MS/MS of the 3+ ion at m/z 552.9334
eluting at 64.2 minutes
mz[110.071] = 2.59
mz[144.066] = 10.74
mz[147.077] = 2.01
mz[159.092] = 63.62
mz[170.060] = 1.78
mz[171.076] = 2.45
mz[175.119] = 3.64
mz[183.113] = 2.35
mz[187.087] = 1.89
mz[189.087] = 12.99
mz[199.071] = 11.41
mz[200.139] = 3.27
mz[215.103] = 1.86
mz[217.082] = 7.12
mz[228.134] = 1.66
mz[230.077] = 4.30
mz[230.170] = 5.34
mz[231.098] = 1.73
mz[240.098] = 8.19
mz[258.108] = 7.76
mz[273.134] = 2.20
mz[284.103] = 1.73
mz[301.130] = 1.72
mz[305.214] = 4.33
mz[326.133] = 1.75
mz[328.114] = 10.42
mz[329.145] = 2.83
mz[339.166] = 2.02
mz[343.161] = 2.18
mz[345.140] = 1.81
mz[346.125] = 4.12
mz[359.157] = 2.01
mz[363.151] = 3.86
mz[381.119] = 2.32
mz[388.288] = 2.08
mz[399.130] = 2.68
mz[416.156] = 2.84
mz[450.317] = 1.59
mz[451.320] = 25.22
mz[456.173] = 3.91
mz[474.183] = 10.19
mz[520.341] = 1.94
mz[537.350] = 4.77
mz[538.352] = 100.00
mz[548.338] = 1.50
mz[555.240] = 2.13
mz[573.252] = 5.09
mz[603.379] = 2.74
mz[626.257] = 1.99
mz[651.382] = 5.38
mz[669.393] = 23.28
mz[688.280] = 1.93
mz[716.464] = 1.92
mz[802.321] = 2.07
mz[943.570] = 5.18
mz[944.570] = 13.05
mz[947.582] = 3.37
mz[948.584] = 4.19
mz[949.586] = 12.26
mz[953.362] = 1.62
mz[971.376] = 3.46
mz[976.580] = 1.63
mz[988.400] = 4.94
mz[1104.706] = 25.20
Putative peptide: DTEQVDNWMSK(tmtpro)
Probability correct: 0.99
PTMs: a TMTpro tag on K11
Intensity explained: 72%
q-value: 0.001
Labelled peaks:
mz[110.071] = 2.59 none
mz[144.066] = 10.74 none
mz[147.077] = 2.01 none
mz[159.092] = 63.62 imm(W)
mz[170.060] = 1.78 none
mz[171.076] = 2.45 none
mz[175.119] = 3.64 none
mz[183.113] = 2.35 none
mz[187.087] = 1.89 none
mz[189.087] = 12.99 a2
mz[199.071] = 11.41 b2-H2O
mz[200.139] = 3.27 int QV-CO
mz[215.103] = 1.86 int VD
mz[217.082] = 7.12 b2
mz[228.134] = 1.66 int QV
mz[230.077] = 4.30 int DN
mz[230.170] = 5.34 none
mz[231.098] = 1.73 int TE
mz[240.098] = 8.19 int EQ-H2O
mz[258.108] = 7.76 int EQ
mz[273.134] = 2.20 int NW-CO
mz[284.103] = 1.73 none
mz[301.130] = 1.72 int NW
mz[305.214] = 4.33 tag ion
mz[326.133] = 1.75 none
mz[328.114] = 10.42 b3-H2O
mz[329.145] = 2.83 int VDN
mz[339.166] = 2.02 none
mz[343.161] = 2.18 int QVD
mz[345.140] = 1.81 none
mz[346.125] = 4.12 b3
mz[359.157] = 2.01 int TEQ
mz[363.151] = 3.86 none
mz[381.119] = 2.32 none
mz[388.288] = 2.08 none
mz[399.130] = 2.68 none
mz[416.156] = 2.84 int DNW
mz[450.317] = 1.59 none
mz[451.320] = 25.22 y1
mz[456.173] = 3.91 b4-H2O
mz[474.183] = 10.19 b4
mz[520.341] = 1.94 y2-H2O
mz[537.350] = 4.77 none
mz[538.352] = 100.00 y2
mz[548.338] = 1.50 none
mz[555.240] = 2.13 b5-H2O
mz[573.252] = 5.09 b5
mz[603.379] = 2.74 none
mz[626.257] = 1.99 none
mz[651.382] = 5.38 y3-H2O
mz[669.393] = 23.28 y3
mz[688.280] = 1.93 b6
mz[716.464] = 1.92 none
mz[802.321] = 2.07 b7
mz[943.570] = 5.18 none
mz[944.570] = 13.05 none
mz[947.582] = 3.37 none
mz[948.584] = 4.19 none
mz[949.586] = 12.26 none
mz[953.362] = 1.62 none
mz[971.376] = 3.46 b8-NH3
mz[976.580] = 1.63 none
mz[988.400] = 4.94 b8
mz[1104.706] = 25.20 none

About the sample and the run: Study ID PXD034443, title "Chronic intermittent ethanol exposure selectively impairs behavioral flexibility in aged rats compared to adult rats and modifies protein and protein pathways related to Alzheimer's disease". Organism(s): Rattus norvegicus. Experimental condition: material: hippocampus; time: young adult (8 weeks old at start); tmt mix: ethanol gavage and water gavage rats; fraction: 12. enzyme=trypsin. The data come from Q Exactive HF.